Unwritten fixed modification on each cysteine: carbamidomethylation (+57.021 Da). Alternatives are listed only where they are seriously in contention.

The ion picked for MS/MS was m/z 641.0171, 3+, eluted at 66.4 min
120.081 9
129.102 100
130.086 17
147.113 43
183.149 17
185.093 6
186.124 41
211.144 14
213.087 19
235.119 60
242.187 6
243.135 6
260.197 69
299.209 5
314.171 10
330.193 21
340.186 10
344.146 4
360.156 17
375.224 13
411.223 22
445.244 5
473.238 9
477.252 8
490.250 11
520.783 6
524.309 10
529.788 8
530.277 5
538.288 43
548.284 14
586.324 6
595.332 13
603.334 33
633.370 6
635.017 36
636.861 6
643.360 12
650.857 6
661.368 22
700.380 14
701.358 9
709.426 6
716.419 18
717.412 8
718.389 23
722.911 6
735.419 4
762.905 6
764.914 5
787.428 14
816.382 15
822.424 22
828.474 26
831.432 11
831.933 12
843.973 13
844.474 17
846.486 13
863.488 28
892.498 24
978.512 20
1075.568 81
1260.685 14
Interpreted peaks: {"147.113": "y1", "260.197": "y2", "375.224": "y3", "490.250": "y4", "603.334": "y5", "716.419": "y6", "863.488": "y7", "978.512": "y8", "1075.568": "y9", "538.288": "y9 2+", "1260.685": "y11", "722.911": "y13 2+", "787.428": "y14 2+", "843.973": "y15 2+", "892.498": "y16 2+", "595.332": "y16 3+", "235.119": "b2", "548.284": "b5", "661.368": "b6", "718.389": "b7", "846.486": "b8", "529.788": "b10 2+", "831.432": "b15 2+", "129.102": "y1-H2O", "130.086": "y1-NH3", "242.187": "y2-H2O", "330.193": "b3-H2O", "530.277": "b5-H2O", "643.360": "b6-H2O", "700.380": "b7-H2O", "828.474": "b8-H2O", "520.783": "b10-H2O 2+", "650.857": "b12-H2O 2+", "764.914": "b14-H2O 2+", "822.424": "b15-H2O 2+", "633.370": "a6", "635.017": "p-H2O 3+", "183.149": "int(PL-CO)", "185.093": "int(PD-CO)", "186.124": "int(GK)", "211.144": "int(PL)", "213.087": "int(PD)", "243.135": "int(LE)", "299.209": "int(LGK)", "314.171": "int(LEA)", "340.186": "int(PLE)", "344.146": "int(LDD)", "360.156": "int(PDF)", "411.223": "int(PLEA)", "473.238": "int(PDFI)", "524.309": "int(PLEAL)", "586.324": "int(PDFIL)", "120.081": "imm. F", "831.933": "b15 2+ isotope", "844.474": "y15 2+ isotope"}
Putative peptide: HPLEALGKPDFILDDLK
Chance of being right: 0.99
Calculated monoisotopic mass: 1920.0357 Da | Bonds covered: 16 of 16 | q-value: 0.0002 | Taxon: Aspergillus oryzae | Measured neutral mass: 1920.029 Da | Stretches of unproven order: none

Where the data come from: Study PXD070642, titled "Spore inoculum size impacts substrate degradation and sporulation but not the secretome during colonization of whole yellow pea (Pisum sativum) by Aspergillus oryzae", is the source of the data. Species listed for the study: Lathyrus oleraceus and Aspergillus oryzae RIB40. Conditions of this sample: material: aqueous extract of colonized pea; time: 7 days; medium: whole yellow pea (solid-state fermentation). The sample was digested using trypsin. MS used: Orbitrap Exploris 480.